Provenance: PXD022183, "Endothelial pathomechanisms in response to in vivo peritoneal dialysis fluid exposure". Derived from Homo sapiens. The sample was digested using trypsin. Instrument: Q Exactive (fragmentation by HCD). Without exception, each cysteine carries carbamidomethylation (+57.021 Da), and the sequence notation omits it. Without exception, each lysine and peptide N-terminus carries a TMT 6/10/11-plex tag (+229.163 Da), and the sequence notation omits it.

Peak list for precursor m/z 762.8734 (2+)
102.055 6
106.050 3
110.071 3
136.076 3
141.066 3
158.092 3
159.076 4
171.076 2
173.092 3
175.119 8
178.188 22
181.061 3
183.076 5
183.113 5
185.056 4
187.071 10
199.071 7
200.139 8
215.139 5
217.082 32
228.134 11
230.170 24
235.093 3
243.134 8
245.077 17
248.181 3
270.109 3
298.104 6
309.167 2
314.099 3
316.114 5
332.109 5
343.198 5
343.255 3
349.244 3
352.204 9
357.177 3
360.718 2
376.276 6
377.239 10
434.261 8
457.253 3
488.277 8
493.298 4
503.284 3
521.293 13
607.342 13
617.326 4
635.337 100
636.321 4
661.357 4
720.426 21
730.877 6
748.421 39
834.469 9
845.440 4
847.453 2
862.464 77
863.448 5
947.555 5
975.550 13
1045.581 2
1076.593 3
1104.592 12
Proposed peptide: FGSNINLEADES
Estimated probability: 99%
Molecular formula: C62[13C]4H102N15[15N]O25 | Calculated monoisotopic mass: 1523.7307 Da | Matched intensity: 77% | Backbone bonds with an ion: 10 of 11 | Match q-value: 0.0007 | Precursor neutral mass: 1523.732 Da | Residues whose order the peaks leave open: A9-D10
Marked peaks: imm E at 102.06, y1 at 106.05, int. AD-CO at 159.08, int. AD at 187.07, int. NI-CO at 200.14, int. LE-CO at 215.14, y2-H2O at 217.08, int. NI at 228.13, cleaved tag at 230.17, y2 at 235.09, int. LE at 243.13, int. DE at 245.08, int. EAD-H2O at 298.10, int. EAD at 316.11, y3-H2O at 332.11, a1 at 349.24, int. NLE at 357.18, b1 at 377.24, b2 at 434.26, a3 at 493.30, b3-H2O at 503.28, b3 at 521.29, a4 at 607.34, b4-H2O at 617.33, b4 at 635.34, a5 at 720.43, b5 at 748.42, a6 at 834.47, b6-NH3 at 845.44, b6 at 862.46, a7 at 947.56, b7 at 975.55, a8 at 1076.59, b8 at 1104.59